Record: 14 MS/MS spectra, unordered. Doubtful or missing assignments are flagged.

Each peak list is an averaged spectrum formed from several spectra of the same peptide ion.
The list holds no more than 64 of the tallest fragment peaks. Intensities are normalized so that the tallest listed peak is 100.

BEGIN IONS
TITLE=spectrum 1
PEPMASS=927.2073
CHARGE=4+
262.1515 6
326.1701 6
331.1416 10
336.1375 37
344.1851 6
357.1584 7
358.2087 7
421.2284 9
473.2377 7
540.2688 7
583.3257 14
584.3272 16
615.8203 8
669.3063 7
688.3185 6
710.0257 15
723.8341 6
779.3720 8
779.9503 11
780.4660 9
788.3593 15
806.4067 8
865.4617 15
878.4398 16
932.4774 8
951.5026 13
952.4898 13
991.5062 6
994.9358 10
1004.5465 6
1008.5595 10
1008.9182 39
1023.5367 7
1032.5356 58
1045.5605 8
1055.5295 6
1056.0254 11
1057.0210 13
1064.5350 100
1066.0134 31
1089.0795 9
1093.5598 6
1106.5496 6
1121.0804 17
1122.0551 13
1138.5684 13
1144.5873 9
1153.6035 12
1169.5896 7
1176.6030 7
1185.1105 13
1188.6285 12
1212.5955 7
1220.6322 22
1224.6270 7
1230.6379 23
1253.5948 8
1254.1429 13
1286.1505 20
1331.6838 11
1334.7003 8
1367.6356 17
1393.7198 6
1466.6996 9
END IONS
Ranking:
* MGFIEDVETIMAQIPEGHQTALFSATM[Oxidation]PEAIRR, about even, 60%
* none of these, about even, 40%
Ion assignments: 951.5026 [y17 2+]; 1064.5350 [y19 2+]; 710.0257 [y19 3+]; 1121.0804 [y20 2+]; 1185.1105 [y21 2+]; 1220.6322 [y22 2+]; 1286.1505 [y23 2+]; 336.1375 [b3]; 1032.5356 [y19-CH4SO 2+]; 1055.5295 [y19-H2O 2+]; 1056.0254 [y19-NH3 2+]; 1089.0795 [y20-CH4SO 2+]; 1176.6030 [y21-NH3 2+]; 1188.6285 [y22-CH4SO 2+]; 1254.1429 [y23-CH4SO 2+]; 326.1701 [internal ETI-H2O]; 331.1416 [internal MAQ]; 344.1851 [internal ETI]

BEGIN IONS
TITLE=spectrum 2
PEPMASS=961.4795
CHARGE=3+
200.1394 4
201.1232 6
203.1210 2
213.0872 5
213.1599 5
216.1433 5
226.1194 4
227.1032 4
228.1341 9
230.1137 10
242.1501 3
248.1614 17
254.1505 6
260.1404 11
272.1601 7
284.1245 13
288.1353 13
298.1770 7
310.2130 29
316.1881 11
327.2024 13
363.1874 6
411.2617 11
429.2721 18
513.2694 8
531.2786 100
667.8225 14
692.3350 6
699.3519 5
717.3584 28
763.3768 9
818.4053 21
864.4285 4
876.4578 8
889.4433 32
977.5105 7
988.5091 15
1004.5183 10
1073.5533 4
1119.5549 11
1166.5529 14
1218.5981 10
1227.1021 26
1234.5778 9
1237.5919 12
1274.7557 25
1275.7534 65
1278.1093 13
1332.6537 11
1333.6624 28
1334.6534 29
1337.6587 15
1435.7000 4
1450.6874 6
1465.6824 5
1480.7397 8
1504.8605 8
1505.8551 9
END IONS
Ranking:
* LTITPETIN[Deamidated]HALQSQDMVATWPADTK, highly likely, 90%
Intensity explained: 54%
Species: Escherichia coli
Ion assignments: 248.1614 [y2]; 363.1874 [y3]; 531.2786 [y5]; 717.3584 [y6]; 818.4053 [y7]; 889.4433 [y8]; 988.5091 [y9]; 1119.5549 [y10]; 1234.5778 [y11]; 1278.1093 [y23 2+]; 1334.6534 [y24 2+]; 429.2721 [b4]; 513.2694 [y5-H2O]; 699.3519 [y6-H2O]; 310.2130 [b3-H2O]; 411.2617 [b4-H2O]; 227.1032 [internal PE]; 242.1501 [internal LQ]; 254.1505 [internal VAT-H2O]; 260.1404 [internal TW-CO]; 272.1601 [internal VAT]; 284.1245 [internal PAD]; 288.1353 [internal TW]; 298.1770 [internal TIT-H2O]; 316.1881 [internal TIT]

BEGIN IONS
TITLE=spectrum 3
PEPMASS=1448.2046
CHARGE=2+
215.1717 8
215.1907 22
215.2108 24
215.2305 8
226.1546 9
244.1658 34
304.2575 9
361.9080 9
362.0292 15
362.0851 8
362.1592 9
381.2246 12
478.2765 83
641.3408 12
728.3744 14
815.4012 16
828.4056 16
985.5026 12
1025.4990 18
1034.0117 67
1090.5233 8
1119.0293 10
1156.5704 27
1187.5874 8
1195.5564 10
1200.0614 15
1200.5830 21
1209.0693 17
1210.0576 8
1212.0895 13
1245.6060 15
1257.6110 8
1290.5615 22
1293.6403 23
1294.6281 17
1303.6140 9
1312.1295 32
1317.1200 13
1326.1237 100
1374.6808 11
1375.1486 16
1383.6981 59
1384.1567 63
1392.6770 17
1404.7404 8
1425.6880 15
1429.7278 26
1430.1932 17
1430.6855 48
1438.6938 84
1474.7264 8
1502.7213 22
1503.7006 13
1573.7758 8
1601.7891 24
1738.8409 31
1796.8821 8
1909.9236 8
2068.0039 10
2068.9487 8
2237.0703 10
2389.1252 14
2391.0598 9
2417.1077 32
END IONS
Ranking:
* LTQEQLDNFRQEVHGN[Deamidated]GLSSYPHPK, more likely than not, 65%
* LTQEQLDN[Deamidated]FRQEVHGNGLSSYPHPK, less likely, 30%
Localization is not certain.
Species: Escherichia coli
Ion assignments (first sequence): 244.1658 [y2]; 381.2246 [y3]; 478.2765 [y4]; 641.3408 [y5]; 728.3744 [y6]; 815.4012 [y7]; 985.5026 [y9]; 1294.6281 [y12]; 2068.0039 [y18]; 828.4056 [b7]; 1245.6060 [b10]; 1502.7213 [b12]; 1601.7891 [b13]; 1738.8409 [b14]; 1375.1486 [b24 2+]; 226.1546 [y2-H2O]; 1025.4990 [y18-H2O 2+]; 2237.0703 [b20-H2O]; 1119.0293 [b20-H2O 2+]; 1200.5830 [b21-H2O 2+]; 1474.7264 [a12]; 1573.7758 [a13]; 1503.7006 [b12 isotope]

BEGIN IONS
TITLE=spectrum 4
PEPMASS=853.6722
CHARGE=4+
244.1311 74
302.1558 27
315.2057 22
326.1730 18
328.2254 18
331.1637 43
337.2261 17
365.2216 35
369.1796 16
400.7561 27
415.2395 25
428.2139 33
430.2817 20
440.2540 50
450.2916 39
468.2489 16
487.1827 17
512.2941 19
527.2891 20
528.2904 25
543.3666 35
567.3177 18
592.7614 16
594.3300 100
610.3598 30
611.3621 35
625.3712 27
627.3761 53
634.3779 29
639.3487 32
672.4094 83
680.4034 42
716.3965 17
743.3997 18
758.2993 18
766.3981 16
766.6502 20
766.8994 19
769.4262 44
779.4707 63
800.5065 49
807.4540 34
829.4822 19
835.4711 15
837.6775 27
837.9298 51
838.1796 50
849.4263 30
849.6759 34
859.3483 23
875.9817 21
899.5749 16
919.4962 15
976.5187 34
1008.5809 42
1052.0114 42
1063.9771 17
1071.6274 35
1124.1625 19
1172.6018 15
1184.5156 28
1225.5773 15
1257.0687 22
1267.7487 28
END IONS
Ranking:
* M[Oxidation]AMHGVDTPIDYLNSHGTSTPVGDVKELAAIR, about even, 50%
* MAM[Oxidation]HGVDTPIDYLNSHGTSTPVGDVKELAAIR, about even, 40%
Localization is not certain.
Species: Escherichia coli
Ion assignments (first sequence): 430.2817 [y4]; 543.3666 [y5]; 672.4094 [y6]; 800.5065 [y7]; 400.7561 [y7 2+]; 899.5749 [y8]; 450.2916 [y8 2+]; 1071.6274 [y10]; 1267.7487 [y12]; 634.3779 [y12 2+]; 807.4540 [y16 2+]; 875.9817 [y17 2+]; 919.4962 [y18 2+]; 976.5187 [y19 2+]; 743.3997 [y21 3+]; 766.3981 [y29 4+]; 487.1827 [b4]; 758.2993 [b7]; 859.3483 [b8]; 1184.5156 [b11]; 592.7614 [b11 2+]; 1257.0687 [b24 2+]; 625.3712 [y12-H2O 2+]; 1063.9771 [b20-H2O 2+]; 837.6775 [parent-CH4SO 4+]; 849.4263 [parent-NH3 4+]; 326.1730 [internal PID]; 369.1796 [internal PVGD]; 468.2489 [internal PVGDV]; 766.6502 [y29 4+ isotope]; 766.8994 [y29 4+ 2nd isotope]; 837.9298 [parent-CH4SO 4+ isotope]; 838.1796 [parent-CH4SO 4+ 2nd isotope]; 849.6759 [parent-NH3 4+ isotope]

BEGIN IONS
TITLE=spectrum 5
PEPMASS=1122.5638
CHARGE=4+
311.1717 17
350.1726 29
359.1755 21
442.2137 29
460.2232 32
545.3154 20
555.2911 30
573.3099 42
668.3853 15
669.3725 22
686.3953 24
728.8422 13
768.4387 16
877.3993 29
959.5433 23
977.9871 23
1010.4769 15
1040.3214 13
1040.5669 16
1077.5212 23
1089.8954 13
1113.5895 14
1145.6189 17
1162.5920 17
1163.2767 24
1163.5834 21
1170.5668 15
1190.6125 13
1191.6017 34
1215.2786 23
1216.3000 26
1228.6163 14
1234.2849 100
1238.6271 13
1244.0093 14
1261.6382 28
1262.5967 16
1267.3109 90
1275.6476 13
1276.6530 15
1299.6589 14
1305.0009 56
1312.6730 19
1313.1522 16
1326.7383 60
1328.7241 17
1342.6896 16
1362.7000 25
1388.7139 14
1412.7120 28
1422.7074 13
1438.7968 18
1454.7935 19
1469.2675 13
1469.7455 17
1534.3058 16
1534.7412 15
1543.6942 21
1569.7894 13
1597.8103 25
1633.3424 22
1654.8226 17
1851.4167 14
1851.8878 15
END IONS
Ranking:
* MLNTLIVGASGYAGAELVTYVN[Deamidated]RHPHMN[Deamidated]ITALTVSAQSNDAGK, highly likely, 90%
Intensity explained: 32%
Species: Escherichia coli
Ion assignments: 877.3993 [y9]; 1077.5212 [y11]; 1190.6125 [y12]; 1261.6382 [y13]; 1362.7000 [y14]; 1534.7412 [y28 2+]; 1089.8954 [y31 3+]; 1163.2767 [y33 3+]; 1851.8878 [y36 2+]; 359.1755 [b3]; 460.2232 [b4]; 573.3099 [b5]; 686.3953 [b6]; 1299.6589 [b37 3+]; 442.2137 [b4-H2O]; 555.2911 [b5-H2O]; 668.3853 [b6-H2O]; 669.3725 [b6-NH3]; 768.4387 [b7-NH3]; 1040.5669 [b11-NH3]; 545.3154 [a5]

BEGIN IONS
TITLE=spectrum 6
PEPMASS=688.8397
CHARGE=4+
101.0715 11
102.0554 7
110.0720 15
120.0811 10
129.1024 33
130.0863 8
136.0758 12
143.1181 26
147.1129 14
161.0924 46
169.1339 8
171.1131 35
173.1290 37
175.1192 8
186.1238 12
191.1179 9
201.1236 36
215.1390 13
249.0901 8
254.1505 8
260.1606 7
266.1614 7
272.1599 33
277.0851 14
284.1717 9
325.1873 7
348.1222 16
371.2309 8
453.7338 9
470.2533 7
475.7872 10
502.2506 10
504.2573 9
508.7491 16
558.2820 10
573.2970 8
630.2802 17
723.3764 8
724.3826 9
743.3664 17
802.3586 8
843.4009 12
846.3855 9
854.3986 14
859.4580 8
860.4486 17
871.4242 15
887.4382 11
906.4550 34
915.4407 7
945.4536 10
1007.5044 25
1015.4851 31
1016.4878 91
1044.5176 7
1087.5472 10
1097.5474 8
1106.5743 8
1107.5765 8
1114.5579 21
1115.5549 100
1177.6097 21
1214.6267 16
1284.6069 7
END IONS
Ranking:
* M[Oxidation]EAAGKPTNKPN[Deamidated]LVC[Carbamidomethyl]GPVQIC[Carbamidomethyl]WHK, more likely than not, 65%
* M[Oxidation]EAAGKPTN[Deamidated]KPNLVC[Carbamidomethyl]GPVQIC[Carbamidomethyl]WHK, less likely, 30%
Localization is not certain.
Ion assignments (first sequence): 147.1129 [y1]; 284.1717 [y2]; 470.2533 [y3]; 630.2802 [y4]; 743.3664 [y5]; 871.4242 [y6]; 1284.6069 [y10]; 277.0851 [b2]; 348.1222 [b3]; 1044.5176 [b10]; 843.4009 [b16 2+]; 129.1024 [y1-H2O]; 130.0863 [y1-NH3]; 266.1614 [y2-H2O]; 854.3986 [y6-NH3]; 249.0901 [a2]; 101.0715 [Q immonium]; 102.0554 [E immonium]; 110.0720 [H immonium]

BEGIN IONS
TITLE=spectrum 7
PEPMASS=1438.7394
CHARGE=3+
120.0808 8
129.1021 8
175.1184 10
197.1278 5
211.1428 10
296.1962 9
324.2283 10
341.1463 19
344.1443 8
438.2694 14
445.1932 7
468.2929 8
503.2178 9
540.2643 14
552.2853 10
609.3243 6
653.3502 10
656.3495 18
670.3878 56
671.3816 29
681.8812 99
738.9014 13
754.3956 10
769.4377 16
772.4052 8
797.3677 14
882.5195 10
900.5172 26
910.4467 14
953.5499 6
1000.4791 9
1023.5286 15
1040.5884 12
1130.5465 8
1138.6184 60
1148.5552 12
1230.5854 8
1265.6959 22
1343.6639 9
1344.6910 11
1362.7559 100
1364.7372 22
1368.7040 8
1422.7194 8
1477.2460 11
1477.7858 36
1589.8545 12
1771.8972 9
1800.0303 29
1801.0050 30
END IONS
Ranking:
* LTVEDLTGGNFTITN[Deamidated]GGVFGSLMSTPIIN[Deamidated]PPQSAILGMHAIK, about even, 50%
* LTVEDLTGGN[Deamidated]FTITN[Deamidated]GGVFGSLMSTPIINPPQSAILGMHAIK, about even, 40%
Localization is not certain.
Species: Escherichia coli
Ion assignments (first sequence): 468.2929 [y4]; 656.3495 [y6]; 769.4377 [y7]; 882.5195 [y8]; 953.5499 [y9]; 1040.5884 [y10]; 1265.6959 [y12]; 1362.7559 [y13]; 681.8812 [y13 2+]; 1477.7858 [y14]; 1801.0050 [y17]; 1477.2460 [y29 2+]; 1771.8972 [y35 2+]; 772.4052 [b7]; 1000.4791 [b10]; 129.1021 [y1-H2O]; 197.1278 [b2-H2O]; 296.1962 [b3-H2O]; 540.2643 [b5-H2O]; 653.3502 [b6-H2O]; 754.3956 [b7-H2O]; 1130.5465 [b11-NH3]; 1230.5854 [b12-H2O]; 1343.6639 [b13-H2O]; 1344.6910 [b13-NH3]; 211.1428 [internal PI]; 324.2283 [internal PII]; 344.1443 [internal VED]; 445.1932 [internal TVED]; 120.0808 [F immonium]

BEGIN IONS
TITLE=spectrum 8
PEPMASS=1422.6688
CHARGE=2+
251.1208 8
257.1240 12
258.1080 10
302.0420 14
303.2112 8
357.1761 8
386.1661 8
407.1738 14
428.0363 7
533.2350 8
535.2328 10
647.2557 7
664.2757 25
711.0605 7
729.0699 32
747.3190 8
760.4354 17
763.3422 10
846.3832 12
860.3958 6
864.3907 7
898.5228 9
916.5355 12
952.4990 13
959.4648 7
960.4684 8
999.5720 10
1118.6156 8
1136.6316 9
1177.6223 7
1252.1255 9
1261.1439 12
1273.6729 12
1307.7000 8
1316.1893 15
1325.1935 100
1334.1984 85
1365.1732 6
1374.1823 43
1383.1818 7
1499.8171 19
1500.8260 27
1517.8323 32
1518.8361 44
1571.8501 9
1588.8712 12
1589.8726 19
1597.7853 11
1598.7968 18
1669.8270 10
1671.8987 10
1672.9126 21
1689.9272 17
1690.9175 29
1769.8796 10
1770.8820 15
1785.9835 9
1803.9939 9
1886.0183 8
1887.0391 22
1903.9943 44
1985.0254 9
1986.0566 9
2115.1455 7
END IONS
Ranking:
* MFQQEVTIT[Phospho]APNGLH[Phospho]TRPAAQFVK, more likely than not, 70%
* MFQQEVT[Phospho]ITAPNGLH[Phospho]TRPAAQFVK, less likely, 20%
Localization is not certain.
Species: Escherichia coli
Ion assignments (first sequence): 760.4354 [y7]; 916.5355 [y8]; 407.1738 [b3]; 535.2328 [b4]; 664.2757 [b5]; 763.3422 [b6]; 864.3907 [b7]; 999.5720 [y9-H2O]; 1597.7853 [y14-H2O]; 1669.8270 [y15-NH3]; 1769.8796 [y16-H3PO4]; 846.3832 [b7-H2O]; 959.4648 [b8-H2O]; 251.1208 [a2]; 1598.7968 [y14-H2O isotope]; 1770.8820 [y16-H3PO4 isotope]

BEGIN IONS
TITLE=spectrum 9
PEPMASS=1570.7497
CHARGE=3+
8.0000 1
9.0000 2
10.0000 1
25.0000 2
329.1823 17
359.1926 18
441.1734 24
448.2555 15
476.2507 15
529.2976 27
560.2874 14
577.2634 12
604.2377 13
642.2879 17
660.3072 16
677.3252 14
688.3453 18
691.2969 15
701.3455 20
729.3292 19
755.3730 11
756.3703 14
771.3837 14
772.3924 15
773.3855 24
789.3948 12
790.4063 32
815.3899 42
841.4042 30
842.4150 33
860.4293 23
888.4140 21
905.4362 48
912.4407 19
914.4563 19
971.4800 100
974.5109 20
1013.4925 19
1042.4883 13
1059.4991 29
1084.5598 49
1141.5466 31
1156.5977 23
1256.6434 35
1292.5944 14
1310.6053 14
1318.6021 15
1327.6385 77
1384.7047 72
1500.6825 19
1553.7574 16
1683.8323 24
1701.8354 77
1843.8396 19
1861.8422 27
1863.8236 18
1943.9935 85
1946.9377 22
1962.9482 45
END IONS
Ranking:
* LTNFSNLDPDMLNKPFDPNN[Deamidated]DYSIPYIWGATAIGVNGDAVDPK, about even, 50%
* LTNFSNLDPDMLNKPFDPN[Deamidated]NDYSIPYIWGATAIGVNGDAVDPK, less likely, 35%
* none of these, less likely, 15%
Localization is not certain.
Species: Escherichia coli
Ion assignments (first sequence): 359.1926 [y3]; 529.2976 [y5]; 701.3455 [y7]; 815.3899 [y8]; 914.4563 [y9]; 971.4800 [y10]; 1084.5598 [y11]; 1256.6434 [y13]; 1384.7047 [y15]; 1943.9935 [y19]; 329.1823 [b3]; 476.2507 [b4]; 677.3252 [b6]; 790.4063 [b7]; 905.4362 [b8]; 1553.7574 [y16-NH3]; 772.3924 [b7-H2O]; 773.3855 [b7-NH3]; 888.4140 [b8-NH3]; 448.2555 [a4]; 560.2874 [internal PYIW]; 688.3453 [internal PYIWGA]

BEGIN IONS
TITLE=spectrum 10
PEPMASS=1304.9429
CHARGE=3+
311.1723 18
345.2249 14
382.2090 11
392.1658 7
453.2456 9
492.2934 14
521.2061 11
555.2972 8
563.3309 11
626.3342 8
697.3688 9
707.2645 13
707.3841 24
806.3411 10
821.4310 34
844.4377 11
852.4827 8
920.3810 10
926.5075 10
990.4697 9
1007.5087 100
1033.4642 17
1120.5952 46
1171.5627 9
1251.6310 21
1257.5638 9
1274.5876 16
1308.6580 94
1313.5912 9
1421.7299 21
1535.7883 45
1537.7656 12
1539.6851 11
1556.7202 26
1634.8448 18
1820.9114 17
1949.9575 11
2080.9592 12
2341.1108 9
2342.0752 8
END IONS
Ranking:
* LMPNVAAFNSDNPANPYM[Oxidation]EGEVNLGMIWNGSAFVAR, almost certain, 99%
Intensity explained: 80%
Species: Escherichia coli
Ion assignments: 345.2249 [y3]; 492.2934 [y4]; 563.3309 [y5]; 707.3841 [y7]; 821.4310 [y8]; 1007.5087 [y9]; 1120.5952 [y10]; 1251.6310 [y11]; 1308.6580 [y12]; 1421.7299 [y13]; 1535.7883 [y14]; 1634.8448 [y15]; 1820.9114 [y17]; 1949.9575 [y18]; 555.2972 [b5]; 626.3342 [b6]; 697.3688 [b7]; 844.4377 [b8]; 1274.5876 [b12]; 1556.7202 [b15]; 1257.5638 [b12-NH3]; 1539.6851 [b15-NH3]; 311.1723 [internal PNV]; 382.2090 [internal PNVA]; 453.2456 [internal PNVAA]

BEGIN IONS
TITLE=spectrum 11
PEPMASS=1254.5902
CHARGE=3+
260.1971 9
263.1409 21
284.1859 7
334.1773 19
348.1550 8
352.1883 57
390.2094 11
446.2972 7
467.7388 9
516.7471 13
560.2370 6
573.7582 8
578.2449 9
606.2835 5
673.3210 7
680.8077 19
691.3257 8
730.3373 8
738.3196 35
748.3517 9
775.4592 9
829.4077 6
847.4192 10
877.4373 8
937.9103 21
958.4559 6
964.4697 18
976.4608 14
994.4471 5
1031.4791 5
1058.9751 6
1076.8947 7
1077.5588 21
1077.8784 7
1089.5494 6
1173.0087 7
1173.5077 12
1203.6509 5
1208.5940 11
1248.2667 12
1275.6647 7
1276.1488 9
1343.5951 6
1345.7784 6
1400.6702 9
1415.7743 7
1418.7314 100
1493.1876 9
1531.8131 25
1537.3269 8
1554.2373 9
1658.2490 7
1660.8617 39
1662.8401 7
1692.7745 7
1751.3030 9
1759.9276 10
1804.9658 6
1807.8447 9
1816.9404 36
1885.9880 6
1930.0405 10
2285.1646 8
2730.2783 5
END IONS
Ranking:
* MFNRPNRN[Deamidated]DVDDGVQDIQN[Deamidated]DVN[Deamidated]QLADSLESVLK, about even, 40%
* MFN[Deamidated]RPNRNDVDDGVQDIQN[Deamidated]DVN[Deamidated]QLADSLESVLK, less likely, 25%
* MFNRPN[Deamidated]RNDVDDGVQDIQN[Deamidated]DVN[Deamidated]QLADSLESVLK, less likely, 25%
Localization is not certain.
Species: Escherichia coli
Ion assignments (first sequence): 260.1971 [y2]; 446.2972 [y4]; 775.4592 [y7]; 1031.4791 [b8]; 573.7582 [b9 2+]; 680.8077 [b11 2+]; 738.3196 [b12 2+]; 937.9103 [b16 2+]; 994.4471 [b17 2+]; 1173.5077 [b20 2+]; 1493.1876 [y27-NH3 2+]; 1343.5951 [b11-NH3]

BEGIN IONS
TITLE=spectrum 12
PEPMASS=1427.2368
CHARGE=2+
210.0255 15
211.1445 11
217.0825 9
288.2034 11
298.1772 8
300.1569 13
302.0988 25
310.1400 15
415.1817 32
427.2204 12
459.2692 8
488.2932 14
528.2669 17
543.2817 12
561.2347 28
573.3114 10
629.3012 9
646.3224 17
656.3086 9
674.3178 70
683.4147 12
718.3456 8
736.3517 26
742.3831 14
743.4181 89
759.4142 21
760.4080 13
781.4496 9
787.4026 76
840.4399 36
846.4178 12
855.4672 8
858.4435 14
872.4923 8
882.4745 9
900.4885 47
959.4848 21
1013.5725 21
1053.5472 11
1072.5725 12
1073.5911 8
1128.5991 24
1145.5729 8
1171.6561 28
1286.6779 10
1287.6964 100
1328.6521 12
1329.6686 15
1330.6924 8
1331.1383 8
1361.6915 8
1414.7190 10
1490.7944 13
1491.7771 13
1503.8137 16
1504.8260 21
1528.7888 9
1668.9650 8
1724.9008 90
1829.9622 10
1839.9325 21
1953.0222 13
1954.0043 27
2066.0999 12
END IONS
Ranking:
* MKDDAIIILDPVN[Deamidated]QDVITDGLNNGIR, almost certain, 99%
Intensity explained: 54%
Species: Escherichia coli
Ion assignments: 288.2034 [y2]; 459.2692 [y4]; 573.3114 [y5]; 743.4181 [y7]; 858.4435 [y8]; 959.4848 [y9]; 1072.5725 [y10]; 1171.6561 [y11]; 1286.6779 [y12]; 1414.7190 [y13]; 1954.0043 [y18]; 561.2347 [b5]; 674.3178 [b6]; 787.4026 [b7]; 900.4885 [b8]; 1013.5725 [b9]; 1128.5991 [b10]; 840.4399 [y8-H2O]; 656.3086 [b6-H2O]; 882.4745 [b8-H2O]; 646.3224 [a6]; 759.4142 [a7]; 872.4923 [a8]; 217.0825 [internal TD]; 300.1569 [internal DAI]; 302.0988 [internal DDA]; 415.1817 [internal DDAI]; 760.4080 [a7 isotope]; 1073.5911 [y10 isotope]

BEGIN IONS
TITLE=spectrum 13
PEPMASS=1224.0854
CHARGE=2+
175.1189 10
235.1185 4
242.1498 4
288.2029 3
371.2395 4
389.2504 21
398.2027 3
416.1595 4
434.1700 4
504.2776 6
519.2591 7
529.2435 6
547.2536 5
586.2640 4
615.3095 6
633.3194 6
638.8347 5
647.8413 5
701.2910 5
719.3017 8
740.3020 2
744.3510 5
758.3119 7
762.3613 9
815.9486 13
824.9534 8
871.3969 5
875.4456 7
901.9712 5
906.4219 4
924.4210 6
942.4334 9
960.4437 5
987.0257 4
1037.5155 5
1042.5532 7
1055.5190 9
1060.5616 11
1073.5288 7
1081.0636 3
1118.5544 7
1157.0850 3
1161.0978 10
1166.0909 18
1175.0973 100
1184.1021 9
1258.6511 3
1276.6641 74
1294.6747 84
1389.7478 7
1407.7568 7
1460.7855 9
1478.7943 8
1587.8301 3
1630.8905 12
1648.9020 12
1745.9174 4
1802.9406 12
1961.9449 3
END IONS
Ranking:
* MGST[Phospho]GIGN[Deamidated]GIAIPHGKLEEDTLR, about even, 60%
* MGS[Phospho]TGIGN[Deamidated]GIAIPHGKLEEDTLR, about even, 40%
Localization is not certain.
Species: Escherichia coli
Ion assignments (first sequence): 175.1189 [y1]; 288.2029 [y2]; 389.2504 [y3]; 504.2776 [y4]; 633.3194 [y5]; 762.3613 [y6]; 875.4456 [y7]; 1060.5616 [y9]; 1294.6747 [y11]; 647.8413 [y11 2+]; 1407.7568 [y12]; 1478.7943 [y13]; 1648.9020 [y15]; 824.9534 [y15 2+]; 371.2395 [y3-H2O]; 615.3095 [y5-H2O]; 744.3510 [y6-H2O]; 1042.5532 [y9-H2O]; 1276.6641 [y11-H2O]; 638.8347 [y11-H2O 2+]; 1389.7478 [y12-H2O]; 1460.7855 [y13-H2O]; 1630.8905 [y15-H2O]; 815.9486 [y15-H2O 2+]; 1745.9174 [y16-H2O]; 1802.9406 [y17-H2O]; 901.9712 [y17-H2O 2+]; 987.0257 [y19-H2O 2+]; 1081.0636 [y21-H3PO4 2+]; 416.1595 [b5-H3PO4]; 529.2435 [b6-H3PO4]; 586.2640 [b7-H3PO4]; 701.2910 [b8-H3PO4]; 758.3119 [b9-H3PO4]; 871.3969 [b10-H3PO4]; 942.4334 [b11-H3PO4]; 1055.5190 [b12-H3PO4]; 1587.8301 [b17-H3PO4]; 1175.0973 [parent-H3PO4 2+]; 235.1185 [internal PH]; 242.1498 [internal GIA]

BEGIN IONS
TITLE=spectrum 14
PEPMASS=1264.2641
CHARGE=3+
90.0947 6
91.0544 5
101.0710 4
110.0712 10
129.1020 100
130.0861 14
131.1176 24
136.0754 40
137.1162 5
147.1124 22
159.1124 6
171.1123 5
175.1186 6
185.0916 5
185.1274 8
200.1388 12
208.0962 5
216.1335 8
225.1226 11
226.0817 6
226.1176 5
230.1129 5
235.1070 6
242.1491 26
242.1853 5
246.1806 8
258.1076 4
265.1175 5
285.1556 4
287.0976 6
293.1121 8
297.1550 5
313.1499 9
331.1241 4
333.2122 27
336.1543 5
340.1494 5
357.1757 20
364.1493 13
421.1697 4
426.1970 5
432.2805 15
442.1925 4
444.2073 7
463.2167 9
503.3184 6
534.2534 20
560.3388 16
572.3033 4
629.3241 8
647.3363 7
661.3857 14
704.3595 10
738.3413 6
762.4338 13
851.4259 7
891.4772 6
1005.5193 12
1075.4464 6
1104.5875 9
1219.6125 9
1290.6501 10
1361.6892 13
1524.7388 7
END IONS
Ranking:
* LQDSKGN[Deamidated]DTDTYALKDTN[Deamidated]GNLYAADVNETTGAVSVK, more likely than not, 75%
* LQDSKGN[Deamidated]DTDTYALKDTNGN[Deamidated]LYAADVNETTGAVSVK, less likely, 15%
* LQDSKGNDTDTYALKDTN[Deamidated]GN[Deamidated]LYAADVNETTGAVSVK, less likely, 10%
Localization is not certain.
Species: Escherichia coli
Ion assignments (first sequence): 147.1124 [y1]; 246.1806 [y2]; 333.2122 [y3]; 432.2805 [y4]; 503.3184 [y5]; 560.3388 [y6]; 661.3857 [y7]; 762.4338 [y8]; 891.4772 [y9]; 1005.5193 [y10]; 1104.5875 [y11]; 1219.6125 [y12]; 1290.6501 [y13]; 1361.6892 [y14]; 1524.7388 [y15]; 242.1491 [b2]; 357.1757 [b3]; 444.2073 [b4]; 572.3033 [b5]; 629.3241 [b6]; 1075.4464 [b10]; 129.1020 [y1-H2O]; 130.0861 [y1-NH3]; 225.1226 [b2-NH3]; 340.1494 [b3-NH3]; 426.1970 [b4-H2O]; 171.1123 [internal AV]; 185.1274 [internal AL]; 216.1335 [internal SK]; 230.1129 [internal TGA]; 235.1070 [internal YA]; 242.1853 [internal LK]; 258.1076 [internal AAD]; 265.1175 [internal TY]; 285.1556 [internal GNL]; 287.0976 [internal N[Deamidated]GN]; 331.1241 [internal QDS]; 336.1543 [internal TYA]; 421.1697 [internal YAAD]; 101.0710 [Q immonium]; 136.0754 [Y immonium]

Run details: Origin (species): Escherichia coli. Peptide fragmentation: HCD.